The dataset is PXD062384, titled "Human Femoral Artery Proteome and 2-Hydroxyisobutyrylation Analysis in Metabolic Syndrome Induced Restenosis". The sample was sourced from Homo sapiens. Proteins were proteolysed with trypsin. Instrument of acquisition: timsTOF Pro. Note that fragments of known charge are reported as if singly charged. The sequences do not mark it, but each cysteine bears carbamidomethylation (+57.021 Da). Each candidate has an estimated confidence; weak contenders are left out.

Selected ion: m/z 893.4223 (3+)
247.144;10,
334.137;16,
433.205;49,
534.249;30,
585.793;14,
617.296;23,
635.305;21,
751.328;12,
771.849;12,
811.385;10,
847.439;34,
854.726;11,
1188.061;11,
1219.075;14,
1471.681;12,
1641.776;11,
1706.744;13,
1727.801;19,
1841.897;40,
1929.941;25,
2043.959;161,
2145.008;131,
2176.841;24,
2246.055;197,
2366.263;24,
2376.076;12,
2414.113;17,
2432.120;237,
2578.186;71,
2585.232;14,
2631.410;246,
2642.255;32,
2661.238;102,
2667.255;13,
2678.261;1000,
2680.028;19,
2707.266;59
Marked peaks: 247.144 -> b2, 433.205 -> b4, 534.249 -> b5, 585.793 -> y10^2+, 617.296 -> b6-18, 635.305 -> b6, 771.849 -> y13^2+, 847.439 -> y7, 1188.061 -> y21^2+, 1471.681 -> y12, 1641.776 -> y14, 1841.897 -> y16, 2043.959 -> y18, 2145.008 -> y19, 2246.055 -> y20, 2414.113 -> y22-18, 2432.120 -> y22, 2678.261 -> precursor
Putative peptide: VFGETTN(deam)SLSVAWDHADGPVQQYR
Certainty: probable, 85%
Theoretical neutral mass: 2677.2409 Da; Share of listed intensity explained: 73%; Cleavages seen: 11 of 23; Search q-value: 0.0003; Source protein: Collagen alpha-1(XII) chain (COL12A1, Q99715); Position in protein: 2033-2056; Protein's organism: Homo sapiens